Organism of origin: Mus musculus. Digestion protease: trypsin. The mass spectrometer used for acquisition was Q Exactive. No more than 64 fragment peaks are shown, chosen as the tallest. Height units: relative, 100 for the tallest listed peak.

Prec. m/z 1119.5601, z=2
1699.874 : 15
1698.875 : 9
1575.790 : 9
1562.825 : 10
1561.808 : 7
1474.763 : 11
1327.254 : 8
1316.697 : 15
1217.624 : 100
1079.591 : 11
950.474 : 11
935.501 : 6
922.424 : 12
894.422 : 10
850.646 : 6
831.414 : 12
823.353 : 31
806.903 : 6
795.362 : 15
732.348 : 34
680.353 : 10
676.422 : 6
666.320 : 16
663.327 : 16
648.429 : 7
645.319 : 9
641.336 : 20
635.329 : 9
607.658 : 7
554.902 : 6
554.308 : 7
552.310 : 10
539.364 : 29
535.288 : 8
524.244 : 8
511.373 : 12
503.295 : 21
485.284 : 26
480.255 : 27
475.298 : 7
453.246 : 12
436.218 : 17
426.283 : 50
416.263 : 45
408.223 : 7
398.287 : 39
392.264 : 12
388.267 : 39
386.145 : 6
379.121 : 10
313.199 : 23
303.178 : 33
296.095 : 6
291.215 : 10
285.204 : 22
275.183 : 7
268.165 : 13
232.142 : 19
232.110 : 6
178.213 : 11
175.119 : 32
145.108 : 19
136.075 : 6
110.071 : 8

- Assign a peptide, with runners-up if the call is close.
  {"[iTRAQ4plex]-SALSC[Carbamidomethyl]C[Carbamidomethyl]VVPGLANVGEYAAR": "99%"}

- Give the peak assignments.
  y12 at 1217.624, b3 at 416.263, a3 at 388.267, b2 at 303.178, y1 at 175.119, b6 at 823.353, y4 at 480.255, b4-H2O at 485.284, b4 at 503.295, b1 at 232.142, intact tag at 145.108, y6 at 666.320, b5 at 663.327, y13 at 1316.697, a6 at 795.362, internal PGL at 268.165, internal PGLAN at 453.246, b7 at 922.424, y9 at 950.474, internal PGLANV at 552.310, a5 at 635.329, y15 at 1575.790, b5-H2O at 645.319, a4 at 475.298, a2 at 275.183, immonium Y at 136.075